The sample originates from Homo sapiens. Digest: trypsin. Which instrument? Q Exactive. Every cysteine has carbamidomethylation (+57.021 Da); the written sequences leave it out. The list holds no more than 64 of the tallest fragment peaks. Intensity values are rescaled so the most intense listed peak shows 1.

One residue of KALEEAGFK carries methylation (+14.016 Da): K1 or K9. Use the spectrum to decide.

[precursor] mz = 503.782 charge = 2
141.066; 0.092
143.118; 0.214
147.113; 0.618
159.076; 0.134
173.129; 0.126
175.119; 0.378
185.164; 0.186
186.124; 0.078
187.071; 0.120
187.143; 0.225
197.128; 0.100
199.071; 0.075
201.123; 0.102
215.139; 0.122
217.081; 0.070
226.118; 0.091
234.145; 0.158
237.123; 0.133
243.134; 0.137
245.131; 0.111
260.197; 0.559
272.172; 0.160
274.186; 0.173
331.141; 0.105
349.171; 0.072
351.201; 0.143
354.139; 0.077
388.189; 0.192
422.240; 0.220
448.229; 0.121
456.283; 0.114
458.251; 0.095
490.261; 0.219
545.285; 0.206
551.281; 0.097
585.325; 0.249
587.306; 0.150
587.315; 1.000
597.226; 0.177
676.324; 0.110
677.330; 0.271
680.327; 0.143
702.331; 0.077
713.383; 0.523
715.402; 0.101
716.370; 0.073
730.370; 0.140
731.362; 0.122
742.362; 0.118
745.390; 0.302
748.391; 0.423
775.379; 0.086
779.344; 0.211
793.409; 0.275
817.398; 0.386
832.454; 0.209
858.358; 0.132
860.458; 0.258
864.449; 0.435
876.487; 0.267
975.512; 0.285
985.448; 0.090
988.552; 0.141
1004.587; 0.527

Judged by y1 at 147.113, b7 at 713.383 and y8 at 864.449, the fit is to K1 and not to K9. Site = K1; peptide = K(me)ALEEAGFK.

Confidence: 90%
Labelled peaks:
y1 147.11
b7 713.38
y8 864.45
y7 793.41
b8 860.46
b5 585.33
y4 422.24
a8 832.45
y3 351.20
y6 680.33
b4 456.28
b2-NH3 197.13
y5 551.28